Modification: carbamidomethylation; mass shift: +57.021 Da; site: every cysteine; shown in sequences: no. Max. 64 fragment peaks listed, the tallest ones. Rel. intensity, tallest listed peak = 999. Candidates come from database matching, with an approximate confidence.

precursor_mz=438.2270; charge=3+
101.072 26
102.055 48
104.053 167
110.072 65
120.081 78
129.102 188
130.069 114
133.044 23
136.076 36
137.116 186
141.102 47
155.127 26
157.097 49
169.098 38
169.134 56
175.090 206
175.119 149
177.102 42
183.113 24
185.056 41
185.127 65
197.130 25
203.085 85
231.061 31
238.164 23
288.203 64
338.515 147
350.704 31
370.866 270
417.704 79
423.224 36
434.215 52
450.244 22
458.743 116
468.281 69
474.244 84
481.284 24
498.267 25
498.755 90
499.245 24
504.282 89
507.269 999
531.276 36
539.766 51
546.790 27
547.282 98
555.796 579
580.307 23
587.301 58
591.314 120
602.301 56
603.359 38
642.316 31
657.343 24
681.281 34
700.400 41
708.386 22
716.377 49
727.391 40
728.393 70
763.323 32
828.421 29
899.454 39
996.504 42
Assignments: 175.119 y1 | 434.215 y3 | 531.276 y4 | 423.224 y7²⁺ | 458.743 y8²⁺ | 507.269 y9²⁺ | 338.515 y9³⁺ | 555.796 y10²⁺ | 370.866 y10³⁺ | 591.314 y11²⁺ | 203.085 b2 | 828.421 y7-NH3 | 899.454 y8-NH3 | 996.504 y9-NH3 | 498.267 y9-H2O²⁺ | 498.755 y9-NH3²⁺ | 546.790 y10-H2O²⁺ | 547.282 y10-NH3²⁺ | 175.090 a2 | 141.102 internal AP-CO | 169.098 internal AP | 101.072 imm. Q | 104.053 imm. M
Assignment: MAPPASRAPQMR
P(correct): 0.99
PTMs: none | Elemental formula: C54H93N19O15S2 | Mass error: +3.9 ppm | Neutral mass: 1311.659 Da | Order not shown by the fragments: S6-A8, Q10-M11

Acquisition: The material is from Homo sapiens. FFPE tissue protein extraction, FASP digestion, SAX fractionation into 6 fractions, super-SILAC heavy-labelled spike-in standard; LC-MS/MS on Q Exactive. The digest was prepared with trypsin. The fragmentation method was HCD.